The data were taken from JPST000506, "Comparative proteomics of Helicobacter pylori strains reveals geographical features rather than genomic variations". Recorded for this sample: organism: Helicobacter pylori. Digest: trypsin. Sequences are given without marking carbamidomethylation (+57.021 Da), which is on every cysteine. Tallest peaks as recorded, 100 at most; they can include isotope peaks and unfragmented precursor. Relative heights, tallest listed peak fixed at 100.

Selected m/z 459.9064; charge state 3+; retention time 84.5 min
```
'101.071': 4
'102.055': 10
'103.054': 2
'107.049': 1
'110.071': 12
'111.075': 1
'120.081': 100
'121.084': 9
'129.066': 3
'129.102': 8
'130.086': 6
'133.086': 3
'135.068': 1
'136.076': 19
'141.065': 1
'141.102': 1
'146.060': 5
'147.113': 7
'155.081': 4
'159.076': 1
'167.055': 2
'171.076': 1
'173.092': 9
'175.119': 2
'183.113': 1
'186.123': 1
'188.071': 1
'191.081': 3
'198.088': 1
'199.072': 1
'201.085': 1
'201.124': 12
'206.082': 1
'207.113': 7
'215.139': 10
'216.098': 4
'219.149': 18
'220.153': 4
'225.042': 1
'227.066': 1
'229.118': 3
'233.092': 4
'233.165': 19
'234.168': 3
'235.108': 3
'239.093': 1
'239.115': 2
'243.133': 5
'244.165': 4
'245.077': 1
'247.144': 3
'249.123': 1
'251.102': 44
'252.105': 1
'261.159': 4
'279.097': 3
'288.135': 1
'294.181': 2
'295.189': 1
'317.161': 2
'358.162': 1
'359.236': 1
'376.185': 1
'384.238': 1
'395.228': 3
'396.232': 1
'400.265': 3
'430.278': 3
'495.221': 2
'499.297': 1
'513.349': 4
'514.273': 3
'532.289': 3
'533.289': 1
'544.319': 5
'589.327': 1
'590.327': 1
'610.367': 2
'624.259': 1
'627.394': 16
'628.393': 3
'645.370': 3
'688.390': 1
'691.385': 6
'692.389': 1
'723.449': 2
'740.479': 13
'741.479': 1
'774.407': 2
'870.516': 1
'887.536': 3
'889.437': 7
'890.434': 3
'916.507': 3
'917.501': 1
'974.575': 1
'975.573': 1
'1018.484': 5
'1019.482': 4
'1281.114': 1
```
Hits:
  VFLEDEIHTFK: very high
Monoisotopic mass: 1376.6976 Da | Error: -0.2 ppm | Matched intensity: 43% | Neutral mass: 1376.697 Da | Order taken from the database: V1-F2
Ions assigned:
E immonium: 102.055
H immonium: 110.071
H immonium+i: 111.075
F immonium: 120.081
F immonium+i: 121.084
y1-H2O: 129.102
y1-NH3: 130.086
y1: 147.113
a2: 219.149
a2+i: 220.153
b2: 247.144
y2: 294.181
int(LED): 358.162
y3: 395.228
y3+i: 396.232
int(DEIH): 495.221
y4-H2O: 514.273
y4: 532.289
y4+i: 533.289
y5: 645.370
y6: 774.407
y7: 889.437
y7+i: 890.434
y8: 1018.484
y8+i: 1019.482